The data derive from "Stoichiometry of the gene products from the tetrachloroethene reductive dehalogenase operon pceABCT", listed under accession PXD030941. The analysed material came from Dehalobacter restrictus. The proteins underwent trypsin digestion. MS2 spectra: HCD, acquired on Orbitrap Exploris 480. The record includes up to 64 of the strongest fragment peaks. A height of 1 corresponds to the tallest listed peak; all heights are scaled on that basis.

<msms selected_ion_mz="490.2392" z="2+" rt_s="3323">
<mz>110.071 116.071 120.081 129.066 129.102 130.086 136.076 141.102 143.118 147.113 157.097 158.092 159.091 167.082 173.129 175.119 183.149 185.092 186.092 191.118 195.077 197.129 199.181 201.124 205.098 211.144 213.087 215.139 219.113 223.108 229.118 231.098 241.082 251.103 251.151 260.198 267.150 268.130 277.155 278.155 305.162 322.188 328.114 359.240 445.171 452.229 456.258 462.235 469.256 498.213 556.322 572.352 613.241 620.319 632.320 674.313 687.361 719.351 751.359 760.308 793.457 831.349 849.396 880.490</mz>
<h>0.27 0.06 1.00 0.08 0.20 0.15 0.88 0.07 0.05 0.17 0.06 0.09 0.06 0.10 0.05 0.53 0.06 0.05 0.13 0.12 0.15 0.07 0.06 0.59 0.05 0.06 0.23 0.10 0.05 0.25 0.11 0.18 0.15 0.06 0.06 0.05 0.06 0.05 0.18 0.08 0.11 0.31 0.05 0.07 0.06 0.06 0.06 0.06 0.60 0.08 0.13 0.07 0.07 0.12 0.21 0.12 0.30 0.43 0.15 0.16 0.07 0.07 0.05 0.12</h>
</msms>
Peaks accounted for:
- 201.124: a2
- 175.119: y1
- 687.361: y6-CH4SO
- 751.359: y6
- 556.322: y5-CH4SO
- 620.319: y5
- 229.118: b2
- 158.092: y1-NH3
- 359.240: y3
Interpretation: DIMNM[+15.9949]LAR 90%
Elemental formula: C39H70N12O13S2
Precursor error: +1.2 ppm
Bonds covered: 4 of 7
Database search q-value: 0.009
Source protein: Citrate synthase (GQ588_13430, A0A857DME7)
Observed mass: 978.464 Da
Probably co-isolated: FAFDC[+57.0215]YR (2+, m/z 489.71): b2 219.113, y3 498.213, y4 613.241, y5 760.308, y6 831.349